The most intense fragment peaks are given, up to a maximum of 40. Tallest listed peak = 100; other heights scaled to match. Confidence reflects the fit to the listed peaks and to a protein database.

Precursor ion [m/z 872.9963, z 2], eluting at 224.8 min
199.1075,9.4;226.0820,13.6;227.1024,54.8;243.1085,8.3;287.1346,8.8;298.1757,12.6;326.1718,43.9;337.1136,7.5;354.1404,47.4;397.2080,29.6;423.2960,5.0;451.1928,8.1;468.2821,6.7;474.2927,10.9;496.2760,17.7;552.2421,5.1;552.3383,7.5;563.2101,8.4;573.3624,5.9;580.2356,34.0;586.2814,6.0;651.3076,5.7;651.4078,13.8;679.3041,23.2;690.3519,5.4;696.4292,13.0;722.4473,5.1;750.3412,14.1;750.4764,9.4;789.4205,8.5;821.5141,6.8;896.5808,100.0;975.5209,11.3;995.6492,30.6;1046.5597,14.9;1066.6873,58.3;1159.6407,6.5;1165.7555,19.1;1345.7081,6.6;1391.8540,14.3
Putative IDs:
#1 [-17.0265]-QNQPEVAVPLLVEVVK [99%]
PTMs: cyclisation to pyroglutamate on the N-terminus | Formula: C80H133N19O24 | Precursor error: +0.6 ppm | Backbone bonds with an ion: 9 of 15 | Measured neutral mass: 1743.978 Da | Residues whose order the peaks leave open: Q1-N2, P9-L11, E13-K16
Matched peaks: 896.5808 y8, 1066.6873 y10, 227.1024 int. PE, 354.1404 b3, 326.1718 int. PEV, 580.2356 b5, 995.6492 y9, 397.2080 int. PEVA, 679.3041 b6, 1165.7555 y11, 496.2760 int. PEVAV, 1391.8540 y13, 750.3412 b7, 651.4078 int. PLLVEV, 226.0820 b2, 696.4292 y13^2+, 474.2927 y4, 199.1075 int. PE-CO, 563.2101 b5-NH3, 243.1085 int. NQ, 451.1928 b4, 552.3383 int. PLLVE, 337.1136 b3-NH3, 573.3624 y5, 651.3076 a6, 552.2421 a5, 423.2960 int. VPLL

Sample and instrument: The proteins underwent trypsin digestion. Acquired on Q Exactive with HCD.